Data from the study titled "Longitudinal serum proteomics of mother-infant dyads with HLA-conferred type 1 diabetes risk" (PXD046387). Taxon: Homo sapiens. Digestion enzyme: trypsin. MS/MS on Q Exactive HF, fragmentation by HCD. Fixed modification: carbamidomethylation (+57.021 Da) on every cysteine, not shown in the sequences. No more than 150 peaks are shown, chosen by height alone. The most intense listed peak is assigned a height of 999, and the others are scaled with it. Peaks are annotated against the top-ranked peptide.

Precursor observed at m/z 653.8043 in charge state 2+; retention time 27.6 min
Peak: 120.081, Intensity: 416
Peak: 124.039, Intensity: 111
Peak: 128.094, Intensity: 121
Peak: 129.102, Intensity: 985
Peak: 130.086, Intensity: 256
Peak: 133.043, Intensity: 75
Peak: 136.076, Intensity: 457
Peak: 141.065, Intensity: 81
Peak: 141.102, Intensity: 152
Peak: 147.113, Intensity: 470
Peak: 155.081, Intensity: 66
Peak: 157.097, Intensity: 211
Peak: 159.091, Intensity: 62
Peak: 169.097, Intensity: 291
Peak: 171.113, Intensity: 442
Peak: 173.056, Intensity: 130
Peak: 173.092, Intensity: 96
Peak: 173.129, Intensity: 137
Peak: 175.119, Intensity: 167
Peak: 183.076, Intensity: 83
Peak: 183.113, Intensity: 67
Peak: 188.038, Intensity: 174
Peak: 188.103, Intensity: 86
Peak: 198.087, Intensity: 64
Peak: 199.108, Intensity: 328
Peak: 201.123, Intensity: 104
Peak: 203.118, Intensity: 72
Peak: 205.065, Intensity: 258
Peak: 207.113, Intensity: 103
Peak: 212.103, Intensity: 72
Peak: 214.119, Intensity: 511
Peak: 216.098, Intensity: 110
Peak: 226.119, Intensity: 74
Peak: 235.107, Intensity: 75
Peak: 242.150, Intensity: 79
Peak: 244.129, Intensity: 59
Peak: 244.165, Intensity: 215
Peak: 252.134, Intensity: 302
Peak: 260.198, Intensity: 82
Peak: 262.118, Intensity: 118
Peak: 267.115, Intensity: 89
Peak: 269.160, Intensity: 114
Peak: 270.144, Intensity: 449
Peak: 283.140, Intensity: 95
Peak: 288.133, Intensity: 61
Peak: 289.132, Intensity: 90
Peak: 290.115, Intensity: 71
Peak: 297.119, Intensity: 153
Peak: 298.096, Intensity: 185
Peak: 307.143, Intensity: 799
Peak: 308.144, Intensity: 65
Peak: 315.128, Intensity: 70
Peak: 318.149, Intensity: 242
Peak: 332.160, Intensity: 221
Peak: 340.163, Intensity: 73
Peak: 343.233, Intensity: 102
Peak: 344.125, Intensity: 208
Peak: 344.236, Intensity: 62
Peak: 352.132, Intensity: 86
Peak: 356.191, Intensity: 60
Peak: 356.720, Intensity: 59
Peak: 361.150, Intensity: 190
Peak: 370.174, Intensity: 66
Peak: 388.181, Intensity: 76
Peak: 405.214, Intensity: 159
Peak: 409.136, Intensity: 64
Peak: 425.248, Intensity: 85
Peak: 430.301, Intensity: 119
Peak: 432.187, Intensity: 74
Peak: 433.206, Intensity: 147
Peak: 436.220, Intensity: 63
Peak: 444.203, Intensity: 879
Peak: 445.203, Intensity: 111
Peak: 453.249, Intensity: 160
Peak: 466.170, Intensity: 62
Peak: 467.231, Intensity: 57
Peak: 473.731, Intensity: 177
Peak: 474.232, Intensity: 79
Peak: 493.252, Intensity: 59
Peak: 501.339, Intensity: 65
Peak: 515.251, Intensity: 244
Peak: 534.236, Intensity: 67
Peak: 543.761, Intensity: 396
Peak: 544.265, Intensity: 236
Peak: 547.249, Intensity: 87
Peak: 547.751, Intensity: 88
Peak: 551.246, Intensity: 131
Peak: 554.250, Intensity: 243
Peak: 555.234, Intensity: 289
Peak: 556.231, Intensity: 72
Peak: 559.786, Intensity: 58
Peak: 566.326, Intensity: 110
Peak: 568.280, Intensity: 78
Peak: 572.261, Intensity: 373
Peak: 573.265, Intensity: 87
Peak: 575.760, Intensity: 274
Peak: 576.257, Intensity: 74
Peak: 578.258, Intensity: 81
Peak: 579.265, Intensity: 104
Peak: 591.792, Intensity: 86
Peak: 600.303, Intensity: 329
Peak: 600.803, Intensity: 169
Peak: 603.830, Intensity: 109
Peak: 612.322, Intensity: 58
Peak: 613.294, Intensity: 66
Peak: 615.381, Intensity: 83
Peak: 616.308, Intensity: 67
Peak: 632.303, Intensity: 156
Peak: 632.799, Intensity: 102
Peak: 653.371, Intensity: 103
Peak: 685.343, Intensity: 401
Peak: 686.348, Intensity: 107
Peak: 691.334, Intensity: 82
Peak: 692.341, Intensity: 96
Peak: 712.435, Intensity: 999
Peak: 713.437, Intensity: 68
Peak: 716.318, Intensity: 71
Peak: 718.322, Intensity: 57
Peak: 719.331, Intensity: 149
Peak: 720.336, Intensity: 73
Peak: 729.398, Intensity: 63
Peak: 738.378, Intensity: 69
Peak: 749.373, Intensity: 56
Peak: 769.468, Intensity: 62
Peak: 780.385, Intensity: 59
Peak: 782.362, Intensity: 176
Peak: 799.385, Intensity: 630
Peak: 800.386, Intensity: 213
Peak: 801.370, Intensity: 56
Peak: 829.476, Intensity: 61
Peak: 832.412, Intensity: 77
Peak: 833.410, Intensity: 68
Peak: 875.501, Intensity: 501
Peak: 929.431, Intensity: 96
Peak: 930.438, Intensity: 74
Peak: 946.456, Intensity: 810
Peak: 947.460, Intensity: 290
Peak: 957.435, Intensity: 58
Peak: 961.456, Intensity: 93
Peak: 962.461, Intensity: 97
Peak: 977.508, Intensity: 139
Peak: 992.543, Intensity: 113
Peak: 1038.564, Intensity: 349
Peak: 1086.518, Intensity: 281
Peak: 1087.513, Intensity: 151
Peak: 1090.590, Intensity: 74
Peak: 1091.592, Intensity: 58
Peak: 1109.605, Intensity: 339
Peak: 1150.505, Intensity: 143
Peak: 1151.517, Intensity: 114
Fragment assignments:
- y1, 147.11
- y2, 307.14
- y3, 444.20
- y4, 572.26
- y5, 685.34
- y6, 799.39
- y7, 946.46
- y7++, 473.73
- y8++, 547.25
- y9, 1150.51
- y9++, 575.76
- b1, 157.10
- b2, 214.12
- b3, 361.15
- y1-NH3, 130.09
- y2-H2O, 289.13
- y2-NH3, 290.12
- y4-H2O, 554.25
- y4-NH3, 555.23
- y6-NH3, 782.36
- y7-NH3, 929.43
- y8-CH4SO++, 515.25
- y9-CH4SO, 1086.52
- y9-CH4SO++, 543.76
- b6-NH3, 718.32
- a1, 129.10
- internal GM(+15.99)F, 352.13
- internal NIQ, 356.19
- internal NIQH, 493.25
- imm F, 120.08
- imm C(cam), 133.04
- y2 iso1, 308.14
- y3 iso1, 445.20
- y7++ iso1, 474.23
- y9-CH4SO++ iso1, 544.27
- y8++ iso1, 547.75
- y4 iso1, 573.27
- y9++ iso1, 576.26
- y5 iso1, 686.35
- y6 iso1, 800.39
- y7-NH3 iso1, 930.44
- y7 iso1, 947.46
- y9-CH4SO iso1, 1087.51
- y9 iso1, 1151.52
Leading candidate: (+43.01)-LGM(+15.99)FNIQHCK
Confidence: 90%
Mods: carbamylation on the N-terminus and oxidation on M3
Calculated monoisotopic mass: 1305.5958 Da
Species: Homo sapiens
Order not fixed by the main ion series: none